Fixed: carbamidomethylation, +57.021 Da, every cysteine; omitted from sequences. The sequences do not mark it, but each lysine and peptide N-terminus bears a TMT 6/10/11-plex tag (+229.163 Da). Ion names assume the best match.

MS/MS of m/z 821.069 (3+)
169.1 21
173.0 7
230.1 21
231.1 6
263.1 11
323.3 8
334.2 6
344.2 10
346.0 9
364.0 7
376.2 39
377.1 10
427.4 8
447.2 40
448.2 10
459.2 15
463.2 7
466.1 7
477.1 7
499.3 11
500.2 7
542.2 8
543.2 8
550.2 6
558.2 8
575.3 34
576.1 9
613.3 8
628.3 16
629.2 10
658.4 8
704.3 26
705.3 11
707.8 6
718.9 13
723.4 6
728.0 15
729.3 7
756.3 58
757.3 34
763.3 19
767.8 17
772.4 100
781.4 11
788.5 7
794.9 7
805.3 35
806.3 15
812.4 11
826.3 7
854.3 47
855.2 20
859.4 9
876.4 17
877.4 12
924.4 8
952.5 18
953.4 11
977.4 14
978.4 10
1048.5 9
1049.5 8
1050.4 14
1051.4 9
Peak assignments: 756.3 b5-H3PO4 or y12²⁺; 854.3 b5; 447.2 y2; 376.2 y1; 805.3 y5; 575.3 y3; 704.3 y4; 855.2 b5+i; 952.5 b7-H3PO4; 876.4 y6; 628.3 b4-H3PO4; 806.3 y5+i; 977.4 y7; 1050.4 b7; 877.4 y6+i; 705.3 y4+i; 953.4 b7-H3PO4+i; 377.1 y1+i; 978.4 y7+i; 448.2 y2+i; 1051.4 b7+i; 1048.5 y8; 859.4 y6-NH3 or y14-H2O²⁺; 658.4 b10-H3PO4²⁺; 826.3 a5; 550.2 b8-H3PO4²⁺
Call: SLS[Phospho]EQPVM[Oxidation]DTATATEQAK, moderate; alternatively S[Phospho]LSEQPVM[Oxidation]DTATATEQAK, very low
Localization is not certain.
From protein: Negative elongation factor E (NELFE, P18615)

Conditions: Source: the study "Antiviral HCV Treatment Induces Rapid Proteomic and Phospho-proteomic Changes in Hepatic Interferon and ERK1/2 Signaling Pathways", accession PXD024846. Species: Homo sapiens. The study asks how the liver proteome and phosphoproteome change when chronic hepatitis C is treated with direct-acting antivirals. Paired liver biopsies from 8 patients, taken before and immediately after treatment, were TMT-labelled and analysed for global proteins and phosphopeptides. Experimental condition: material: liver biopsy; clinical group: chronic hepatitis C virus infection; treatment: before and after direct-acting antiviral therapy mixed in TMT plex. Analysis was carried out on Orbitrap Fusion. Low-resolution MS/MS; allow 0.5 m/z on fragment masses.